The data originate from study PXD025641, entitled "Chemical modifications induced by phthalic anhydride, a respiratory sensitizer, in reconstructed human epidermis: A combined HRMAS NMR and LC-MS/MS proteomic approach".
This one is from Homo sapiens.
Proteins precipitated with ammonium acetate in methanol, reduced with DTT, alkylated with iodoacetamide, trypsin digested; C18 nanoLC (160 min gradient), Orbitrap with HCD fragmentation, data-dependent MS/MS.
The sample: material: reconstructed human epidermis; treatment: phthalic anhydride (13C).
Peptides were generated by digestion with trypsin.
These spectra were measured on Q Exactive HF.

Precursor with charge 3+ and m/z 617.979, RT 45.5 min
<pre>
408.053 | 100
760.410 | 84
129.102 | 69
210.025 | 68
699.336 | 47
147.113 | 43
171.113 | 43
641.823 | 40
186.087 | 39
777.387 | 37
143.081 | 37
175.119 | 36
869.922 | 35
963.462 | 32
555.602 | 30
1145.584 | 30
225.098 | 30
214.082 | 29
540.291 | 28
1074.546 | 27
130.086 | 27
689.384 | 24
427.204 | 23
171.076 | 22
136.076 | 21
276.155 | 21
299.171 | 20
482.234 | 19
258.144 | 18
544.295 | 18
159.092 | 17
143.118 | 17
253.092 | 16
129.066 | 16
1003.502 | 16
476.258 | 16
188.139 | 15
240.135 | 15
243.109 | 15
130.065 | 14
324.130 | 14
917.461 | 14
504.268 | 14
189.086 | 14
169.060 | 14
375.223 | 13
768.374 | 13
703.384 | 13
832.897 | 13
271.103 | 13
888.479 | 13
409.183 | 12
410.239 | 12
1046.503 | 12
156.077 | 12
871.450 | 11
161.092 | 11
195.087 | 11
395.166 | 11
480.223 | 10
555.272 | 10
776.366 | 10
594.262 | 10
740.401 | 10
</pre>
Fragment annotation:
- y1 +K, 147.113
- y2 +E, 276.155
- y3 +V, 375.223
- y4 +E, 504.268
- y6 +GK, 689.384
- y8 +QA, 888.479
- y9 +D, 1003.502
- y10 +A, 1074.546
- y11 +A, 1145.584
- y12++ +H, 641.823
- y13++ +N(deam), 699.336
- y15++ +GV, 777.387
- y17++ +GQ, 869.922
- b2 +LG, 171.113
- b3 +Q, 299.171
- y1-H2O, 129.102
- y1-NH3, 130.086
- y2-H2O, 258.144
- y8-NH3, 871.450
- y15-H2O++, 768.374
- y16-NH3++, 832.897
- a2, 143.118
- int(GQG), 243.109
- int(N(deam)HA), 324.130
- int(N(deam)HAA), 395.166
- int(GVN(deam)H), 409.183
Candidate peptides:
  LGQGVN(deam)HAADQAGKEVEK | 99%
Mods: deamidation on N6
Formula: C77H126N24O29
Theoretical neutral mass: 1850.9123 Da
Explained intensity: 42%
Backbone bonds with an ion: 14 of 17
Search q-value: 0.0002
Protein: Suprabasin (SBSN, Q6UWP8)
Observed mass: 1850.915 Da
Order not fixed by the main ion series: G4-V5, Q11-A12, G13-K14